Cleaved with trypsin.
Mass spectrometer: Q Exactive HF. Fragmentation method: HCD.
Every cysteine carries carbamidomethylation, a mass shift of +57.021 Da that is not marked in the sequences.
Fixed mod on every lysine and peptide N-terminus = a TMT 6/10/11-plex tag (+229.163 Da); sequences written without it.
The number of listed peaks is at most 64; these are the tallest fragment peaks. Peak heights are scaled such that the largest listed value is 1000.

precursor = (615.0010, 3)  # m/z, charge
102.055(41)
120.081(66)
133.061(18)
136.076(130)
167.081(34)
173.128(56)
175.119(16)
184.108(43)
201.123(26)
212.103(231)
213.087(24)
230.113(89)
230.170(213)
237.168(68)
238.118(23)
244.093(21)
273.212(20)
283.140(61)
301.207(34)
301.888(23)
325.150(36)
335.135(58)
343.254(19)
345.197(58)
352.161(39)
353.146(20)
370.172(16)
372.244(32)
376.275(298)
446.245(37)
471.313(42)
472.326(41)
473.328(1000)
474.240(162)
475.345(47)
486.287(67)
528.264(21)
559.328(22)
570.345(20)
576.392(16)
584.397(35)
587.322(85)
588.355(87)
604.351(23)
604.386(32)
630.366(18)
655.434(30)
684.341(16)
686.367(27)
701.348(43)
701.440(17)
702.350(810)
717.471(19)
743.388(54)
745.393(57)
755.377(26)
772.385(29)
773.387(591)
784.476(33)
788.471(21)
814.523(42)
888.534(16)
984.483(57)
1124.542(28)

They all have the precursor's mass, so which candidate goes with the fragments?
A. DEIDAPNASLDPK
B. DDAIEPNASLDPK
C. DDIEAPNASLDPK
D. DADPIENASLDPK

Best fit: A

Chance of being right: 99%
Ions assigned:
102.055	immonium E
173.128	int SL-CO
184.108	int PN-CO
201.123	int SL
212.103	int PN
213.087	int DP
230.170	tag ion
237.168	y2++
283.140	int APN
345.197	b1+
370.172	int PNAS
376.275	y1+
446.245	a2+
473.328	y2+
474.240	b2+
559.328	a3+
570.345	y3-H2O+
587.322	b3+
588.355	y3+
684.341	b4-H2O+
701.440	y4+
702.350	b4+
745.393	a5+
755.377	b5-H2O+
773.387	b5+
788.471	y5+
984.483	b7+
1124.542	b9-H2O+